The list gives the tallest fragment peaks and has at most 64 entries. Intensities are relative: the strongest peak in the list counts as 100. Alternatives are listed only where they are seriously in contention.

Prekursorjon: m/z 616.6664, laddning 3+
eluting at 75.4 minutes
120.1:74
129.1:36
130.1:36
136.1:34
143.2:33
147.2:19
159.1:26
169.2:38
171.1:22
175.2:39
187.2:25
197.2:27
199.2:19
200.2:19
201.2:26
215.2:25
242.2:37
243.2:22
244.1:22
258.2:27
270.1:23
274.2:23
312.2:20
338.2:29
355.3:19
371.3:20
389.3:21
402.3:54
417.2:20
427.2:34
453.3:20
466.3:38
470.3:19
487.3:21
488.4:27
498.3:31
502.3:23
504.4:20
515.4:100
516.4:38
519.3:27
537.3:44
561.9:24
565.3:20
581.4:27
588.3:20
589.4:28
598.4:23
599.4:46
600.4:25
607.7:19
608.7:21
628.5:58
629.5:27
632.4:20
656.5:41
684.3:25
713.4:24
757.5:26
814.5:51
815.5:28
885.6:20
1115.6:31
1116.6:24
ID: [Gln->pyro-Glu]-QLIQAPVDDAGEILQVR
Estimated probability: 0.99
Modified residues: cyclisation to pyroglutamate on the N-terminus
Chemical formula: C81H134N22O27
Mass error: -0.8 ppm
Intensity explained: 41%
Backbone bonds with an ion: 12 of 16
Protein match: Protein transport protein SEC23 (A0A913WVR7)
Location: 685-701
Measured neutral mass: 1846.977 Da
Assignments: 175.2 y1, 274.2 y2, 402.3 y3, 515.4 y4, 258.2 y4++, 628.5 y5, 757.5 y6, 814.5 y7, 885.6 y8, 1115.6 y10, 656.5 y12++, 338.2 b3, 466.3 b4, 537.3 b5, 498.3 y4-NH3, 519.3 b5-H2O, 197.2 a2, 516.4 y4 13C, 629.5 y5 13C, 815.5 y7 13C, 1116.6 y10 13C

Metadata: The specimen is from Exaiptasia diaphana. Sample details: material: host tissue fraction (symbionts removed). The proteins were cleaved with trypsin. Data were collected with HCD fragmentation on Orbitrap Fusion Lumos. The fragment scans are low resolution (about ±0.5 m/z).